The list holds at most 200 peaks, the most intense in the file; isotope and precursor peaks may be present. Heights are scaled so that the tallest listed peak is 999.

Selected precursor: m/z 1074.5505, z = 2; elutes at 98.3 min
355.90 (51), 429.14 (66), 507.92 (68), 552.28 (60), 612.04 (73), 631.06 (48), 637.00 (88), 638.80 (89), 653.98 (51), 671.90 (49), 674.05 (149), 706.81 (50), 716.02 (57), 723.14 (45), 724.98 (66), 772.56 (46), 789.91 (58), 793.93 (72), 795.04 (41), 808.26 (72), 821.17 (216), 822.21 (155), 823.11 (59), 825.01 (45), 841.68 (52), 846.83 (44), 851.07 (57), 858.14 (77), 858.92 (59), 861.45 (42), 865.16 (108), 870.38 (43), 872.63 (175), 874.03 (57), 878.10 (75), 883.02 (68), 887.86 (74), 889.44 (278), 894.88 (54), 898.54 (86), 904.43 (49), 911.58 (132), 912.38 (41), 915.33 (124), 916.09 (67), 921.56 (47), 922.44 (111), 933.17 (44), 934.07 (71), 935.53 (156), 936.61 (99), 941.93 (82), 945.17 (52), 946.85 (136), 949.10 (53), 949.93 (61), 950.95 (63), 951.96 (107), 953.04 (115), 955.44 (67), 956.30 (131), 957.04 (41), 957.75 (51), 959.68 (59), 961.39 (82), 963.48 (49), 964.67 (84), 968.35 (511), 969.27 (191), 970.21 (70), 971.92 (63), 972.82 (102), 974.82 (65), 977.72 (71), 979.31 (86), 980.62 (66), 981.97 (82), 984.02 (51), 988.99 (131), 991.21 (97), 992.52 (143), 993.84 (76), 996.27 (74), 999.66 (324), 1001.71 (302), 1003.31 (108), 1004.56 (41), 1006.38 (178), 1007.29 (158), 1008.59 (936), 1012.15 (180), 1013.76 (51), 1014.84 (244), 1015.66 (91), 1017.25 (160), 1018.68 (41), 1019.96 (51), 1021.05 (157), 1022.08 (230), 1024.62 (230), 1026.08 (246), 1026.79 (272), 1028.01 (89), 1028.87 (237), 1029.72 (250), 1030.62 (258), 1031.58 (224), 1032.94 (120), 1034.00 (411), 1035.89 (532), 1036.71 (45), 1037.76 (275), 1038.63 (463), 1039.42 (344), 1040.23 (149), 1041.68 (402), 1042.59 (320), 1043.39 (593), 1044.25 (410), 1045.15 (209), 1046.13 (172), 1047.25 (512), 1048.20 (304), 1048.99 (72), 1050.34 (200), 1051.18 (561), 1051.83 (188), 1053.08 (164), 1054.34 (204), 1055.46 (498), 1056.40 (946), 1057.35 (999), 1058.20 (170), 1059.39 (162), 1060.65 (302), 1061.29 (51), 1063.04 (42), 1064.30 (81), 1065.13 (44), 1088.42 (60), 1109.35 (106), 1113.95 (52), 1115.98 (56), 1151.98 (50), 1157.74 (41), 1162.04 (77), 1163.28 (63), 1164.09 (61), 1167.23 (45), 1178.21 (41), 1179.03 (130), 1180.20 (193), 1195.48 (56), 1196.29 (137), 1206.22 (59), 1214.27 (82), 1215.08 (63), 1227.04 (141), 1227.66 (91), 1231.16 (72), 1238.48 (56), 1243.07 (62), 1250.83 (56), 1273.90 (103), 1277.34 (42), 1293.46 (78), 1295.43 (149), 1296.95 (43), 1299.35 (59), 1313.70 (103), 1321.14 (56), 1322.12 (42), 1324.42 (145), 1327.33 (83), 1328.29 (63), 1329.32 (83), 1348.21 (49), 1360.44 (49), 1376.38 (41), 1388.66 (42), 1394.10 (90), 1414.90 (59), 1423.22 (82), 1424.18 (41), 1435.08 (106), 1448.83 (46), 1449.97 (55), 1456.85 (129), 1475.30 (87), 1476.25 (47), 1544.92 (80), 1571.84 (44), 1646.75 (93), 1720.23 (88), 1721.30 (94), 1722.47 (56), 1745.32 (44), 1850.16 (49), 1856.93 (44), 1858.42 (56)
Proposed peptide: ANIEPSLVQEVFFGNVLSAN
Estimated probability: 25%
Measured neutral mass: 2147.086 Da
Peak assignments:
y8 821.17
y9 968.35
b9-NH3 935.53
b13-H2O 1456.85
b9-NH3 M+1 936.61
y9 M+1 969.27

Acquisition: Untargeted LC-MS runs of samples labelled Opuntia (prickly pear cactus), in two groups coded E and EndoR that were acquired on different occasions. Protease used: trypsin. Precursor fragmentation: CID. MS2 resolution: low (0.5 m/z tolerance).